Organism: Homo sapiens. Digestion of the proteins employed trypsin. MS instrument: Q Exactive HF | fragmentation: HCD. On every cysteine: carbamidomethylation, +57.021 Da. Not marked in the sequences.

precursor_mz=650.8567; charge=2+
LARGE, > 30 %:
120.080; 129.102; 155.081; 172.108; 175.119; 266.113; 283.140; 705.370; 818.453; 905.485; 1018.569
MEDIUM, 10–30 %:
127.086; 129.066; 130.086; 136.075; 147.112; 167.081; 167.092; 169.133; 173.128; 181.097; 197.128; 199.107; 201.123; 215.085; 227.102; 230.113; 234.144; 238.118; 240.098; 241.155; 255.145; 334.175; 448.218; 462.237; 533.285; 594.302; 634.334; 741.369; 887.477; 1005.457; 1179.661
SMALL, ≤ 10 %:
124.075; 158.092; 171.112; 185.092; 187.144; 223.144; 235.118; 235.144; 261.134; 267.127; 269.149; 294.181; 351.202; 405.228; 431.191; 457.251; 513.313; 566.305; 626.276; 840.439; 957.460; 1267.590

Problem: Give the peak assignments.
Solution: [(175.119, "y1 +R"), (405.228, "y3 +MV"), (533.285, "y4 +Q"), (634.334, "y5 +T"), (705.370, "y6 +A"), (818.453, "y7 +L"), (905.485, "y8 +S"), (1018.569, "y9 +I"), (155.081, "b1 +(+26)-Q"), (283.140, "b2 +Q"), (158.092, "y1-NH3"), (887.477, "y8-H2O"), (266.113, "b2-NH3"), (127.086, "a1"), (255.145, "a2"), (173.128, "internal IS-CO"), (201.123, "internal IS"), (230.113, "internal TQ")]

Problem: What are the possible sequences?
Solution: {"(+26)-QQISLATQMVR": "high, 85%"}

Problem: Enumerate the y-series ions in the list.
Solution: y1, y3, y4, y5, y6, y7, y8 and y9.

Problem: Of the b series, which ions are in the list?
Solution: b1 and b2.

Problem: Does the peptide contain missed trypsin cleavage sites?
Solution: It has none.

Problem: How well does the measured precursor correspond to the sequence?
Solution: The deviation from the calculated m/z of 650.8557 is +1.5 ppm.